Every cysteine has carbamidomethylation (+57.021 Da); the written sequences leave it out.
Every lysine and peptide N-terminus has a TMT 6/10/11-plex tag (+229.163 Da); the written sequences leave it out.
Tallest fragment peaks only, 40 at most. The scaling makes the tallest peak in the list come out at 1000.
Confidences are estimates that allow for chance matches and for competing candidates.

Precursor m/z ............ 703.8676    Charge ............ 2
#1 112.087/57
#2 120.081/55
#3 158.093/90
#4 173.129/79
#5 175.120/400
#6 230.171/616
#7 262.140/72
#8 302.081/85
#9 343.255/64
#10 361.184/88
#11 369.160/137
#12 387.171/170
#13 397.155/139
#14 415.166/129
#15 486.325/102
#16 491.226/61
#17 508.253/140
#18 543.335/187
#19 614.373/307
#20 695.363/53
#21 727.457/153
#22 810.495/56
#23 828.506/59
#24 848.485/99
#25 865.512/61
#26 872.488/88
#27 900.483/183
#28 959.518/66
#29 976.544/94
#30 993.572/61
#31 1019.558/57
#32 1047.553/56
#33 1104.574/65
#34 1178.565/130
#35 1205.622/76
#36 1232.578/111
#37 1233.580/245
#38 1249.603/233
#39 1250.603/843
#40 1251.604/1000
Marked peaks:
- 112.087: immonium R-NH3
- 158.093: y1-NH3
- 175.120: y1
- 230.171: tag ion
- 343.255: b1
- 543.335: b3
- 695.363: prec-NH3²⁺
- 900.483: b7
- 1047.553: b8
- 1104.574: b9
- 1232.578: b10
Matches:
1) LAESAQAM(ox)GQR (prob. 98%)
Chemical formula: C54[13C]4H100N17[15N]O20S
Error: +1.4 ppm
Bond coverage: 6 of 10
Precursor neutral mass: 1405.721 Da
Order not shown by the fragments: A2-E3, S4-A7

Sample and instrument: The sample analysed here came from Mus musculus. Conditions of this sample: strain: C57BL/6J; material: pancreatic islets.